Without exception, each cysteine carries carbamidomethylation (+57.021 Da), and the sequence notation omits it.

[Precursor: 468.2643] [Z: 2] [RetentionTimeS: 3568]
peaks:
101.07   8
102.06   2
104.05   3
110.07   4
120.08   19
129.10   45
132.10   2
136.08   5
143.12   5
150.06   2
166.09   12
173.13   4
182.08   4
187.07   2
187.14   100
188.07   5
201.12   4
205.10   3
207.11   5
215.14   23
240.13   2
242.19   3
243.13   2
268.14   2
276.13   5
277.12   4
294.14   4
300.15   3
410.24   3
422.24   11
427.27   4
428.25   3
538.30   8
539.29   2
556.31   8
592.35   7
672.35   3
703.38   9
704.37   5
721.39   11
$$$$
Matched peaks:
m/z 166.09: y1
m/z 294.14: y2
m/z 422.24: y3
m/z 592.35: y5
m/z 721.39: y6
m/z 215.14: b2
m/z 276.13: y2-H2O
m/z 277.12: y2-NH3
m/z 703.38: y6-H2O
m/z 187.14: a2
m/z 187.07: int(EG)
m/z 242.19: int(IK)
m/z 243.13: int(LE)
m/z 300.15: int(LEG)
m/z 427.27: int(GIKQ)
m/z 428.25: int(EGIK)
m/z 101.07: immonium Q
m/z 102.06: immonium E
m/z 120.08: immonium F
First choice: TLEGIKQF
Est. probability: 99%
PTMs: none | Formula: C43H70N10O13 | Calculated mass: 934.5124 Da | Error: +1.8 ppm | Bond coverage: 5 of 7 | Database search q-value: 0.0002 | Observed mass: 934.514 Da | Residues whose order the peaks leave open: T1-L2, G4-I5

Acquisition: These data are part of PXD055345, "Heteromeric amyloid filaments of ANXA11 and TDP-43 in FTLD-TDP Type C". The analysed material came from Homo sapiens. The sample: material: prefrontal cortex, sarkosyl-insoluble filament extract; clinical group: FTLD-TDP type C; extract: sarkosyl-insoluble, chymotrypsin digest; fraction: 2. Proteins were digested with chymotrypsin. The instrument in this experiment was Q Exactive Plus; ions were fragmented by HCD.